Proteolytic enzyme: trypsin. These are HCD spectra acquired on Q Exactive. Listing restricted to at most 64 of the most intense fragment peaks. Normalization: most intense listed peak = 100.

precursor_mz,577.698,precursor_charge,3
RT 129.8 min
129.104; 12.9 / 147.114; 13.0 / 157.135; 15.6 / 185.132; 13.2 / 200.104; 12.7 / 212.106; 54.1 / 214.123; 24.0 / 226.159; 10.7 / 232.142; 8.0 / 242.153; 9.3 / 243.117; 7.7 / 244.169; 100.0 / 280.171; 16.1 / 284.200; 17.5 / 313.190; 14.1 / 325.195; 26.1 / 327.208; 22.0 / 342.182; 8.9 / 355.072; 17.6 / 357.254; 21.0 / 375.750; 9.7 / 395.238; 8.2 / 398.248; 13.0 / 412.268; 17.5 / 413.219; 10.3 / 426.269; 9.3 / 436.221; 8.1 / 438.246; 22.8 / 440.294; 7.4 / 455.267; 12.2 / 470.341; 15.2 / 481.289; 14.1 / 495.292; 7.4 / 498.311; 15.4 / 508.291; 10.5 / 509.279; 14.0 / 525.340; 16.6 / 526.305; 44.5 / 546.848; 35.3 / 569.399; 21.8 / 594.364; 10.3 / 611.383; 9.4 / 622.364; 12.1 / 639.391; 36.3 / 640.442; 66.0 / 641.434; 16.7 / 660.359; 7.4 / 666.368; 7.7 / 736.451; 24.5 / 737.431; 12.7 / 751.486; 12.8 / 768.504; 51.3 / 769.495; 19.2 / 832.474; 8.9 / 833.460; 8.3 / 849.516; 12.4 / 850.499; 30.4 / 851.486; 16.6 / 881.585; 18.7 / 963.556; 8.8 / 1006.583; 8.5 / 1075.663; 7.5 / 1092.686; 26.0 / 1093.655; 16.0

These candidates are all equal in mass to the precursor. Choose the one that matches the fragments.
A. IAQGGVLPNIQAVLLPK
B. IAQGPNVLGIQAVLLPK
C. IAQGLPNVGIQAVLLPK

A fits best. Count of matched b and y ions: 15 for A, 10 for B and 10 for C.

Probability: 99%
Identified fragments:
mz,ion
147.114,y1
244.169,y2
357.254,y3
470.341,y4
569.399,y5
640.442,y6
768.504,y7
881.585,y8
498.311,y9++
1092.686,y10
546.848,y10++
185.132,b2
313.190,b3
526.305,b6
639.391,b7
736.451,b8
850.499,b9
963.556,b10
129.104,y1-H2O
226.159,y2-H2O
751.486,y7-NH3
1075.663,y10-NH3
508.291,b6-H2O
509.279,b6-NH3
622.364,b7-NH3
832.474,b9-H2O
833.460,b9-NH3
157.135,a2
200.104,int AQ
212.106,int PN
214.123,int GGV
242.153,int IQ
284.200,int AVL
327.208,int GGVL
342.182,int QGGV